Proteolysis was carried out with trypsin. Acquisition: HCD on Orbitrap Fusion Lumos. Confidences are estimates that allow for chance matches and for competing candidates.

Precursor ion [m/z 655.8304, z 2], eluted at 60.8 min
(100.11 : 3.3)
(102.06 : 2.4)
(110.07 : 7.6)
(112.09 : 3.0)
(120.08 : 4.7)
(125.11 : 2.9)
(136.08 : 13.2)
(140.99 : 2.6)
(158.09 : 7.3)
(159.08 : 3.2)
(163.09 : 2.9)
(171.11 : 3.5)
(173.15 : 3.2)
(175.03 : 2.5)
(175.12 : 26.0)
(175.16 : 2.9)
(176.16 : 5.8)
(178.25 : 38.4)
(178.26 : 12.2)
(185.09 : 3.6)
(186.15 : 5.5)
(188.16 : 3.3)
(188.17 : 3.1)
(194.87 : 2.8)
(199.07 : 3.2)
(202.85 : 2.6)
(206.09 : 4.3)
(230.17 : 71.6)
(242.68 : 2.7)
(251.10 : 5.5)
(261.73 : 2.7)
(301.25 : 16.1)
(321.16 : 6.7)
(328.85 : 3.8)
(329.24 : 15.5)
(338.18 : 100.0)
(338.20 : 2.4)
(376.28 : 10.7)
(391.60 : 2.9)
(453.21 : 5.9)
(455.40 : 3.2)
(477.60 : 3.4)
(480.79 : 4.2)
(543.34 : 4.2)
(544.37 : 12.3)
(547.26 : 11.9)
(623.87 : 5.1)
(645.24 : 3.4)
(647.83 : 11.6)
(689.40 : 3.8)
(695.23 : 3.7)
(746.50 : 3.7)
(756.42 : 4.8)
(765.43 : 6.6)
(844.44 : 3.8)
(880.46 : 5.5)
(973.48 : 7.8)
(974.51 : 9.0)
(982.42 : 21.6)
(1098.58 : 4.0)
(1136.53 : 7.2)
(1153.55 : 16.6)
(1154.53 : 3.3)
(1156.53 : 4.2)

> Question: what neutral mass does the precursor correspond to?
From (m/z − 1.00728) × 2 we get 1309.646 Da.

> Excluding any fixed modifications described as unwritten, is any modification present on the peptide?
Yes (a TMT 6/10/11-plex tag on the N-terminus).

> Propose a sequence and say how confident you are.
1. (+229.16)-VPTSEDDYR (confidence 0.90)

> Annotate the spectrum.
[(338.18, "y2"), (230.17, "tag ion"), (175.12, "y1"), (982.42, "y8"), (301.25, "a1"), (329.24, "b1"), (136.08, "Imm-Y"), (973.48, "b7"), (158.09, "y1-17"), (1136.53, "b8"), (321.16, "y2-17"), (453.21, "y3"), (645.24, "int PTSEDD"), (112.09, "Imm-R-17"), (102.06, "Imm-E")]

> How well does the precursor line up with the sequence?
The calculated value is m/z 655.8249, and the resulting error is +8.3 ppm.

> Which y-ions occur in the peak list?
y1, y2, y3 and y8.

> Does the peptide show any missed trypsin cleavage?
No.

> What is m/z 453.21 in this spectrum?
Ion: y3. m/z: 453.21. Corresponds to the last 3 residues (DYR), charge 1+.